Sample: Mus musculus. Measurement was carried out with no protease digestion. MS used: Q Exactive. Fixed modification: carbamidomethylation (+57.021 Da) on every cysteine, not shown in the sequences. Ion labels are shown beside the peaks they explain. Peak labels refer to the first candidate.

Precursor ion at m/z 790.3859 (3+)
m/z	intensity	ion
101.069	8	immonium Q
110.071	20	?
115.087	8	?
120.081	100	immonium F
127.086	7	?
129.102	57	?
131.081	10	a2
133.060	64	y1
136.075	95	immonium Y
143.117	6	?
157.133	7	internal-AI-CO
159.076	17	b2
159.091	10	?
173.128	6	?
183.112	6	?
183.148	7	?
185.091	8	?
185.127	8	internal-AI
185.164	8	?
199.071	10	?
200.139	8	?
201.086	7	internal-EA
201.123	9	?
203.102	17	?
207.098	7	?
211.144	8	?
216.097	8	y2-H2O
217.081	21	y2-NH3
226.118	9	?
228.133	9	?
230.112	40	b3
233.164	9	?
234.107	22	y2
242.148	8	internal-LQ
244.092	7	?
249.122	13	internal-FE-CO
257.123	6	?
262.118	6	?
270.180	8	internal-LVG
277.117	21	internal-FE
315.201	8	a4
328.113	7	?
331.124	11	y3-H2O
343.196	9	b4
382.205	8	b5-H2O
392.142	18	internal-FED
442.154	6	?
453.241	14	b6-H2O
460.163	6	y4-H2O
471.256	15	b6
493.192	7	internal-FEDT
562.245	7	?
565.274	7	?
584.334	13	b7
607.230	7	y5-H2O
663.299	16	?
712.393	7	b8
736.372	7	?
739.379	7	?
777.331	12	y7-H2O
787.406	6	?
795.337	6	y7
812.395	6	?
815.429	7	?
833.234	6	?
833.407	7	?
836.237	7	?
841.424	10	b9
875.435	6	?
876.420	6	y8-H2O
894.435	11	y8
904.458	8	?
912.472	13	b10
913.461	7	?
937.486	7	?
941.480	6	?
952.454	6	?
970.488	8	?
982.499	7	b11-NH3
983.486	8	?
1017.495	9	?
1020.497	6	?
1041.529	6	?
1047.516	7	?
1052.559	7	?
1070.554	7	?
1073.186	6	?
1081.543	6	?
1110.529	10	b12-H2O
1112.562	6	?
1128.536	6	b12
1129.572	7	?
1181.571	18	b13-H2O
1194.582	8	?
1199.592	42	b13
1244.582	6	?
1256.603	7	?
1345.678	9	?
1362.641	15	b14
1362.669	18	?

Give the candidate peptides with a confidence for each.
- SAAIGALQEASEAYLVGLFEDTN (0.99)

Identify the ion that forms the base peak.
Peak m/z 120.081 -> immonium F: the immonium ion of phenylalanine.

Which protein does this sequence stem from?
Histone H3.3 (H3-3a, P84244), residues 87 to 109 (other genes whose proteins hold it: 2).

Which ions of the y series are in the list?
y1, y2, y7 and y8.